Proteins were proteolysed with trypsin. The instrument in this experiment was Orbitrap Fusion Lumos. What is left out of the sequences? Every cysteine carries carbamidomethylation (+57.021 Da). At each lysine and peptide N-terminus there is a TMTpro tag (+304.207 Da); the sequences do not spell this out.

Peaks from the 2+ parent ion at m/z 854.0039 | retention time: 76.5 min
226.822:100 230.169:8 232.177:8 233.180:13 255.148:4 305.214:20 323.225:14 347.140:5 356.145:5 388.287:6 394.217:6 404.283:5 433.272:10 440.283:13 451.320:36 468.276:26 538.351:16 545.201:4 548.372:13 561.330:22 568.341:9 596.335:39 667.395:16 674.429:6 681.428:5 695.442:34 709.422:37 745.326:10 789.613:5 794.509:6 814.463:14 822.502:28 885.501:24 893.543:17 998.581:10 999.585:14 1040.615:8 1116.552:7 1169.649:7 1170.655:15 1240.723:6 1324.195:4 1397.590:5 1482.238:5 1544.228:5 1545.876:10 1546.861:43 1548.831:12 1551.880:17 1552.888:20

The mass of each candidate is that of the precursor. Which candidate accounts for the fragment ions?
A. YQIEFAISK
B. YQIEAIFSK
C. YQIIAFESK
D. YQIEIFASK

C, namely YQIIAFESK. Tally of matched b and y ions: 7 for A, 7 for B, 13 for C and 7 for D.

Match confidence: very high
Fragment annotation:
  305.214 intact tag
  440.283 a(1)
  451.320 y(1)
  468.276 b(1)
  538.351 y(2)
  568.341 a(2)
  596.335 b(2)
  667.395 y(3)
  681.428 a(3)
  709.422 b(3)
  794.509 a(4)
  814.463 y(4)
  822.502 b(4)
  885.501 y(5)
  893.543 b(5)
  998.581 y(6)
  1040.615 b(6)
  1169.649 b(7)